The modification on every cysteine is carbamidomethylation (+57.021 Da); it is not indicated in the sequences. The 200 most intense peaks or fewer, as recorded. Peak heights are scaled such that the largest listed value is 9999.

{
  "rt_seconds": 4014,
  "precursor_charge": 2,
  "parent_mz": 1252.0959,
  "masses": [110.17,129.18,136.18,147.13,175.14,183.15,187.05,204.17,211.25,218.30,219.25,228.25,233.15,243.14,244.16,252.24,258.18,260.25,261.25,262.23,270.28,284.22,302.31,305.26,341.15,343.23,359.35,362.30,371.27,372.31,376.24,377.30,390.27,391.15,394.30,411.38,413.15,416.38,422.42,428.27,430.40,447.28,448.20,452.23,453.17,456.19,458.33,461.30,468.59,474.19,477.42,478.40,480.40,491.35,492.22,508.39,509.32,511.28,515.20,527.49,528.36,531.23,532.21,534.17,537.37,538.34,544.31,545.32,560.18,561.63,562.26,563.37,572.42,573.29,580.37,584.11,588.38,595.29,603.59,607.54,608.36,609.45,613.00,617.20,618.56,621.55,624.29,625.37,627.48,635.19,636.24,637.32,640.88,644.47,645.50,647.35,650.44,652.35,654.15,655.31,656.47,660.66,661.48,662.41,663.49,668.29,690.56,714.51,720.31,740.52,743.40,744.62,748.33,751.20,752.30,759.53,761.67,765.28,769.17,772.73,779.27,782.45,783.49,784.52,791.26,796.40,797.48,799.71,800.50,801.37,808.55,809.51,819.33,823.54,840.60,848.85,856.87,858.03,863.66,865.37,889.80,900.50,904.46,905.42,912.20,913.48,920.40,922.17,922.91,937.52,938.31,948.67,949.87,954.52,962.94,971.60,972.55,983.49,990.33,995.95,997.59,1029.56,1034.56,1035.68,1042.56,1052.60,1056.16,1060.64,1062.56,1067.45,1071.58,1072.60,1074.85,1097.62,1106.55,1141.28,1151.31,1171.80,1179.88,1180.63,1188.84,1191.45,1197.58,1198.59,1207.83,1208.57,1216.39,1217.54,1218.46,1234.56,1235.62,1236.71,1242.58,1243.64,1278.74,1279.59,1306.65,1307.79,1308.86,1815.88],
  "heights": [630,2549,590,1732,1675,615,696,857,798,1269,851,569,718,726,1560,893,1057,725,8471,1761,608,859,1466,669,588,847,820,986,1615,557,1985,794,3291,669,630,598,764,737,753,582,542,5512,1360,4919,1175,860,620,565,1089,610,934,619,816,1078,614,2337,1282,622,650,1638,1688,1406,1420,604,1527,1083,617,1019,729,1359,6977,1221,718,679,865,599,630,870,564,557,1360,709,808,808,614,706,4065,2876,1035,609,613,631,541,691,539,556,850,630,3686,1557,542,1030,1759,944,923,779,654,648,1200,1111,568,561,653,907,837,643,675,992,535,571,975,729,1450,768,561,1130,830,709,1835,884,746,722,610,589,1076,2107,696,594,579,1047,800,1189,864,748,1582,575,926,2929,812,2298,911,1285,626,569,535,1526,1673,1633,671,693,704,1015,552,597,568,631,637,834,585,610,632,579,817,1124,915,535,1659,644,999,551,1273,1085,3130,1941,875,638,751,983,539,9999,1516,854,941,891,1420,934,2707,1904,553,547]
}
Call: RTLHFGTSATYAPYEFVDADNK, very high
Molecular formula: C113H163N29O36
Monoisotopic mass: 2502.1816 Da
Intensity explained: 30%
Backbone bonds with an ion: 14 of 21
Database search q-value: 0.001
Peptide ends: one end was not made by the enzyme
Peaks accounted for: H immonium (110.17) | a1 or y1-H2O (129.18) | Y immonium (136.18) | y1 (147.13) | y2-NH3 (244.16) | b2 (258.18) | y2 (261.25) | a3 (343.23) | b3 (371.27) | b3 13C (372.31) | y3 (376.24) | y4 (447.28) | y4 13C (448.20) | a4 (480.40) | b4-NH3 (491.35) | b4 (508.39) | y5-H2O (544.31) | y5-NH3 (545.32) | y5 (562.26) | y5 13C (563.37) | a5 (627.48) | b5-H2O (637.32) | b12 2+ (654.15) | y6 (661.48) | y6 13C (662.41) | b7-NH3 (796.40) | y7 (808.55) | b8 (900.50) | y8 (937.52) | b9-NH3 (954.52) | b9 (971.60) | y10 (1197.58) | y10 13C (1198.59) | a12 (1278.74) | b12 (1306.65) | b12 13C (1307.79)

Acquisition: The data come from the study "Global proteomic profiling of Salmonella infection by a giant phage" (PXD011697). Sample details: organism: Salmonella enterica serovar Typhimurium; material: cells; medium: M9CA medium with glucose. Digestion was done with trypsin. Analysis was carried out on Orbitrap Fusion Lumos. Fragment m/z values are accurate only to about 0.5.